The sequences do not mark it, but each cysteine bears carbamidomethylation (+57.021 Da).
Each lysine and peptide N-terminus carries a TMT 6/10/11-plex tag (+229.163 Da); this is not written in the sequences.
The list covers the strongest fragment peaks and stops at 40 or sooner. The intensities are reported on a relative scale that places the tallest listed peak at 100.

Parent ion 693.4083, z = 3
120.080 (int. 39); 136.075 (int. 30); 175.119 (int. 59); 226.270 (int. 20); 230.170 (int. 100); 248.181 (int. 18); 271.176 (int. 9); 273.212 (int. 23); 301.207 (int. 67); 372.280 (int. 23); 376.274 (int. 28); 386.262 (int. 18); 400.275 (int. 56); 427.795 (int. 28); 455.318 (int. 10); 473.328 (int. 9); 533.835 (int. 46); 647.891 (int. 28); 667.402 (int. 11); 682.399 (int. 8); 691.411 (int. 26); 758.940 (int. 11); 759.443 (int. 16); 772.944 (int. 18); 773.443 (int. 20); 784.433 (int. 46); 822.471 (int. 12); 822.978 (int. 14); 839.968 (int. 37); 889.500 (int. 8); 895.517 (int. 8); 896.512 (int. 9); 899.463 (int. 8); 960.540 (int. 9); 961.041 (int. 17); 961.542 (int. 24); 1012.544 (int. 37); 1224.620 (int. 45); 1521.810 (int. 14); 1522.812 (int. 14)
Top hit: AVPKPDLDSYVFLR - 99%
Mods: only the fixed ones; Elemental formula: C92[13C]8H158N20[15N]2O25; Matched intensity: 78%; Bond coverage: 10 of 13; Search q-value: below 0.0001; Source protein: DNA replication complex GINS protein SLD5 (GINS4, Q9BRT9); Species: Homo sapiens; Order taken from the database: P3-K4, P5-D6, F12-L13
Fragment matches: intact tag (230.170); b1 (301.207); y1 (175.119); b2 (400.275); y6 (784.433); b6++ (533.835); y10 (1224.620); immonium F (120.080); y12++ (839.968); y8 (1012.544); immonium Y (136.075); b8++ (647.891); b4++ (427.795); b9++ (691.411); a2 (372.280); a1 (273.212); b10++ isotope (773.443); b10++ (772.944); b11++ isotope (822.978); b11++ (822.471); int. PK (455.318); y2-NH3 (271.176); y13++ (889.500); b9-H2O++ (682.399); y7 (899.463)

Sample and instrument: The sample derives from Homo sapiens. For digestion, trypsin was used. Run on Orbitrap Fusion, fragmented with HCD.